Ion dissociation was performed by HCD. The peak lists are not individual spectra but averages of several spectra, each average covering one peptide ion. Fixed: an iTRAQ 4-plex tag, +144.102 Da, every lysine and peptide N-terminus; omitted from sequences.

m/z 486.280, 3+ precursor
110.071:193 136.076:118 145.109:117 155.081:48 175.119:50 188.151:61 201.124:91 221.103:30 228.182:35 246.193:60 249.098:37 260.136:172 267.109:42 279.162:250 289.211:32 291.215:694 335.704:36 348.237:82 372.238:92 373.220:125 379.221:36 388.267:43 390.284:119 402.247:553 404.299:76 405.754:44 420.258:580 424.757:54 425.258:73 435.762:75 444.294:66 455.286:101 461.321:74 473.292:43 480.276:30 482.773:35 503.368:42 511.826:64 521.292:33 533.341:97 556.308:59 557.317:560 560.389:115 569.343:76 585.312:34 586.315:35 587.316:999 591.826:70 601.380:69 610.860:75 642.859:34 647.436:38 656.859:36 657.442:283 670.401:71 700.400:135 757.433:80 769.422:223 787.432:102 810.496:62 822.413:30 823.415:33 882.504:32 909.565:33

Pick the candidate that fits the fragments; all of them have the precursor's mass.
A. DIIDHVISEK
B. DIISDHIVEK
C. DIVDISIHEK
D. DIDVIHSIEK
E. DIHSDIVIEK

DIVDISIHEK, listed as C. b and y ions matched: 4 for A, 4 for B, 14 for C, 10 for D and 5 for E.

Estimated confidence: secure, 99%
Peak annotations: 110.071: imm(H), 145.109: whole tag, 201.124: internal IS, 249.098: internal HE-H2O, 260.136: b1, 267.109: internal HE, 279.162: y3^2, 291.215: y1, 335.704: y4^2, 373.220: b2, 379.221: y5^2, 402.247: y2-H2O, 420.258: y2, 435.762: y6^2, 444.294: a3, 480.276: precursor-H2O^3, 557.317: y3, 587.316: b4, 670.401: y4, 700.400: b5, 757.433: y5, 769.422: b6-H2O, 787.432: b6, 882.504: b7-H2O